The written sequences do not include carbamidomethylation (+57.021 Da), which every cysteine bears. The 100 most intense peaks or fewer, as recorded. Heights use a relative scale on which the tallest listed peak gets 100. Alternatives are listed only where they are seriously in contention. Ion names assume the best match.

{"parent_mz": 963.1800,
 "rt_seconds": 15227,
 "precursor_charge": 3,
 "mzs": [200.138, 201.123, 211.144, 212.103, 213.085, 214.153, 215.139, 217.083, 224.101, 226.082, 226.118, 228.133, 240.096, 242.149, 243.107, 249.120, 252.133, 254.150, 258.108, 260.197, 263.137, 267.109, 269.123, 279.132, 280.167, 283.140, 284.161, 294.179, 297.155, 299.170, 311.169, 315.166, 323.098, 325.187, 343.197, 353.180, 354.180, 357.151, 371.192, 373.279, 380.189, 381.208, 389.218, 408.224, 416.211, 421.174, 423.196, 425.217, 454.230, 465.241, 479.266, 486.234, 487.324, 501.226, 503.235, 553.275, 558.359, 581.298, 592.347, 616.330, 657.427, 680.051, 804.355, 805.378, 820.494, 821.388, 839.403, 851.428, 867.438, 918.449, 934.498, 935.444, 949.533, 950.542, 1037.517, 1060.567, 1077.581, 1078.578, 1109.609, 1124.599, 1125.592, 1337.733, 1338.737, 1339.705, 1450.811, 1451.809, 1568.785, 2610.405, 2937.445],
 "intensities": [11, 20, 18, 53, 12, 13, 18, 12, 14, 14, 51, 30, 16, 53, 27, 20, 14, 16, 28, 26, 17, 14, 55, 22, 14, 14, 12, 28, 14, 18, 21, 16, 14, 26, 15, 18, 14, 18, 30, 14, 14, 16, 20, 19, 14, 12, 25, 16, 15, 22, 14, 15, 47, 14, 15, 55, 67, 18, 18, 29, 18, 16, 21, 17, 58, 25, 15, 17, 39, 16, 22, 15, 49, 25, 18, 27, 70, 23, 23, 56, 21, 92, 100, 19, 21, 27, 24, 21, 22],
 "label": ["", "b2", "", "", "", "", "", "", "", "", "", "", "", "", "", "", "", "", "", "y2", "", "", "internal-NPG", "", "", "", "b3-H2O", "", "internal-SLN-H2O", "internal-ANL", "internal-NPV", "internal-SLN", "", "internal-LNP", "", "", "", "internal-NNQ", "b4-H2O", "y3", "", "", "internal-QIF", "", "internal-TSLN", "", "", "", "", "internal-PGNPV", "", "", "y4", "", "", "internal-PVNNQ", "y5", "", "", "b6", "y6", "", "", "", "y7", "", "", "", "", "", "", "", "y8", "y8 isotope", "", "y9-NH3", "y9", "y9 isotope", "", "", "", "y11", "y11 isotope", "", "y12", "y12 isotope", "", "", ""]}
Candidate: ISTSLNPGNPVNNQIFLQEYVANLLK via the M+1 peak
Assignment confidence: speculative
Alternatives: ISTSLNPGNPVN[+0.9840]NQIFLQEYVANLLK (speculative); ISTSLNPGNPVNN[+0.9840]QIFLQEYVANLLK (speculative); ISTSLNPGN[+0.9840]PVNNQIFLQEYVANLLK (speculative)

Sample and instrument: The specimen is from Homo sapiens. Colon mucosa biopsies from ulcerative colitis patients (non-inflamed tissue) and healthy controls were profiled by label-free proteomics to study the host-microbial interacting surface. Ten patients and ten controls were sampled, and each biopsy was analysed in technical triplicate in one batch. The peptides result from digestion with trypsin. The fragments were produced by HCD.